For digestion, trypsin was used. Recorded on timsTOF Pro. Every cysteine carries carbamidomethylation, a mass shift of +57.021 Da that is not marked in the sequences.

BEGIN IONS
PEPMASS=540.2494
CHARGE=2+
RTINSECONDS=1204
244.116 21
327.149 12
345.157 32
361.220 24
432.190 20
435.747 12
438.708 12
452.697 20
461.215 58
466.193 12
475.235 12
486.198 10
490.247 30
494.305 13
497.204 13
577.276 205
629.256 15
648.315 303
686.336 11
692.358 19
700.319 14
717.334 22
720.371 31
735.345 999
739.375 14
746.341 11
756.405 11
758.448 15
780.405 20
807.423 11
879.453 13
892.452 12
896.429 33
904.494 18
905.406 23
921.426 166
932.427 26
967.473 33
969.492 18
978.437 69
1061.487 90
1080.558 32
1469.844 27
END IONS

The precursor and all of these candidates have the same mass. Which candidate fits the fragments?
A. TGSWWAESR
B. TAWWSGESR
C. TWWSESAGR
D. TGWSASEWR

D - TGWSASEWR. How many b and y ions match? 5 for A, 1 for B, 1 for C and 8 for D.

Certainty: confident
Peak annotations: 327.149 = b3-H2O, 345.157 = b3, 432.190 = b4, 461.215 = y7++, 490.247 = y3, 577.276 = y4, 648.315 = y5, 717.334 = y6-H2O, 735.345 = y6, 921.426 = y7